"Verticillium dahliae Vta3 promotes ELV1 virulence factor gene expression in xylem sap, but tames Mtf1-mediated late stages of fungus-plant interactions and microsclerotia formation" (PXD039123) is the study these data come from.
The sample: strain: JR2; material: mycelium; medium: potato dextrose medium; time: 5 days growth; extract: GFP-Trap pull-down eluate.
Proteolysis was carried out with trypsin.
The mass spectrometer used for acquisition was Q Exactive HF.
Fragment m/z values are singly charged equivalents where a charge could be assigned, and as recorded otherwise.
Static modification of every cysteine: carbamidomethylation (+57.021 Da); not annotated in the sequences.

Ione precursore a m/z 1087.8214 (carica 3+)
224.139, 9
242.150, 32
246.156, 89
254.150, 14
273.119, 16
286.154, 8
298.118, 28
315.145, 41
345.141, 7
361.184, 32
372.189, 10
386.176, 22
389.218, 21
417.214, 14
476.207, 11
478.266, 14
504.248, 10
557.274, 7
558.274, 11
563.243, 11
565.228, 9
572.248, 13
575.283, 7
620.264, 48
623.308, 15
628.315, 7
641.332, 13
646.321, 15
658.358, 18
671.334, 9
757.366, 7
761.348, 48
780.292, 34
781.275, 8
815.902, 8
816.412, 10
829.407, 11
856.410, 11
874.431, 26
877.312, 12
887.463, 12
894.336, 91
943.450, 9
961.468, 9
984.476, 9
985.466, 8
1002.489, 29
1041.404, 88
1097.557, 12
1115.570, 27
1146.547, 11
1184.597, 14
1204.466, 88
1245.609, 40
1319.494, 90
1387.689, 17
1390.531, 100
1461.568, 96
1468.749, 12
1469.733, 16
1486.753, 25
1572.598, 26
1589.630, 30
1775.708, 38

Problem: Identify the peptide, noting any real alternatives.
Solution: {"QIPVGYSAADISANVWQAADYFNCGSDDAR": "99%"}

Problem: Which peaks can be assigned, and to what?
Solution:
ion	m/z
b2-H2O	224.139
b2	242.150
y2	246.156
internal-PVG	254.150
y5-H2O^2	273.119
internal-VW	286.154
internal-WQ	315.145
internal-SAAD	345.141
y3	361.184
internal-SANV	372.189
internal-PVGY	417.214
y4	476.207
b5-NH3	478.266
internal-PVGYS	504.248
y5	563.243
internal-PVGYSA	575.283
y6	620.264
b6-NH3	641.332
b6	658.358
y7	780.292
y8-NH3	877.312
b9	887.463
y8	894.336
b10-H2O	984.476
b10-NH3	985.466
b10	1002.489
y9	1041.404
b11-H2O	1097.557
b11	1115.570
b12-H2O	1184.597
y10	1204.466
y11	1319.494
b14	1387.689
y12	1390.531
y13	1461.568
b15-H2O	1468.749
b15-NH3	1469.733
b15	1486.753
y14-NH3	1572.598
y14	1589.630
y15	1775.708

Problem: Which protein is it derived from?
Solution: 1,3-beta-glucanosyltransferase (BJF96_g5848, A0A2J8CNV3), residues 200 to 229.